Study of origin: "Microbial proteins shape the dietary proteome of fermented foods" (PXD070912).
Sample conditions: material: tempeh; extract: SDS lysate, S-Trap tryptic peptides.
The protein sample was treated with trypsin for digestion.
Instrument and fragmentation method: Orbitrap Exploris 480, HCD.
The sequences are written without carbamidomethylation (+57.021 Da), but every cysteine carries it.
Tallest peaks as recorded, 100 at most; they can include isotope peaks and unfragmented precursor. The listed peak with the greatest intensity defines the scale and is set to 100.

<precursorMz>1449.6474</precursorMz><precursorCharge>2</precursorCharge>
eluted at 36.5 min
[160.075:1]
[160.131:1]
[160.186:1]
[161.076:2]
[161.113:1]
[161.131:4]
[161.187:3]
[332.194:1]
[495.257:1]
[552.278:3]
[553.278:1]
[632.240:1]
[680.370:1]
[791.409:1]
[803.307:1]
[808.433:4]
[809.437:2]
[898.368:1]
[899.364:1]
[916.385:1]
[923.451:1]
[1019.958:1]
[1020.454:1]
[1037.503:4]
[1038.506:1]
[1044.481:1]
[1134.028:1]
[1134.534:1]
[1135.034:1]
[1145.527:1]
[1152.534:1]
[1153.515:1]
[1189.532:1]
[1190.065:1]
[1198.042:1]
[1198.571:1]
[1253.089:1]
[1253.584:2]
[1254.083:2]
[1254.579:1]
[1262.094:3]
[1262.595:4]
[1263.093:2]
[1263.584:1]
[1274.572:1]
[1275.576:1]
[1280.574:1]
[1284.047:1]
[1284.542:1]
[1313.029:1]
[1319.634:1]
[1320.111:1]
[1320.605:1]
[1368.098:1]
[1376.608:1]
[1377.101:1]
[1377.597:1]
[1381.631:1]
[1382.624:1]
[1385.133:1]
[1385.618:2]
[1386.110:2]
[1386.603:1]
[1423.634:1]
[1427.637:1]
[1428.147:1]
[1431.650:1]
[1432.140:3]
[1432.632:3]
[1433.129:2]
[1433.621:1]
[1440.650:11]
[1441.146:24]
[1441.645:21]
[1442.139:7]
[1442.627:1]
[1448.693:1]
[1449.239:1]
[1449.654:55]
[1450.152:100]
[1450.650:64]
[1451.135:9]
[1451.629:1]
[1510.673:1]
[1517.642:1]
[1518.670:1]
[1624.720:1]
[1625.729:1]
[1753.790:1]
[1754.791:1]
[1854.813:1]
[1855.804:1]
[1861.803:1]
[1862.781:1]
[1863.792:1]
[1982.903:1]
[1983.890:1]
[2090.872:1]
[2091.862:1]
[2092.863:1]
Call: EMDQQGNLKTENETQDNDQKGYGGAK
P(correct): 0.99
Formula: C116H184N36O49S; Calculated mass: 2897.2734 Da; Neutral mass: 2897.280 Da; Residues whose order the peaks leave open: M2-D3, G6-N7, G23-A25
Fragment matches:
- 332.19: y4
- 495.26: y5
- 552.28: y6
- 680.37: y7
- 808.43: y8
- 923.45: y9
- 1037.50: y10
- 1152.53: y11
- 1280.57: y12
- 1381.63: y13
- 1510.67: y14
- 1624.72: y15
- 1753.79: y16
- 1854.81: y17
- 1982.90: y18
- 1134.03: y21++
- 1198.04: y22++
- 1262.09: y23++
- 1385.13: y25++
- 632.24: b5
- 803.31: b7
- 916.39: b8
- 1044.48: b9
- 1145.53: b10
- 1274.57: b11
- 1517.64: b13
- 1861.80: b16
- 2090.87: b18
- 1284.05: b22++
- 1376.61: b25++
- 791.41: y8-NH3
- 1189.53: y22-NH3++
- 1253.09: y23-H2O++
- 1253.58: y23-NH3++
- 898.37: b8-H2O
- 899.36: b8-NH3
- 1368.10: b25-NH3++
- 1440.65: p-H2O++
- 1441.15: p-NH3++
- 1449.65: p++
- 553.28: y6 13C
- 809.44: y8 13C
- 1038.51: y10 13C
- 1134.53: y21++ 13C
- 1135.03: y21++ 13C2
- 1254.08: y23-NH3++ 13C
- 1254.58: y23-NH3++ 13C2
- 1262.60: y23++ 13C
- 1263.09: y23++ 13C2
- 1263.58: y23++ 13C3
- 1275.58: b11 13C
- 1284.54: b22++ 13C
- 1377.10: b25++ 13C
- 1377.60: b25++ 13C2
- 1382.62: y13 13C
- 1441.65: p-NH3++ 13C
- 1442.14: p-NH3++ 13C2
- 1450.15: p++ 13C
- 1450.65: p++ 13C2
- 1625.73: y15 13C
- 1754.79: y16 13C
- 1855.80: y17 13C
- 1983.89: y18 13C
- 2091.86: b18 13C
- 2092.86: b18 13C2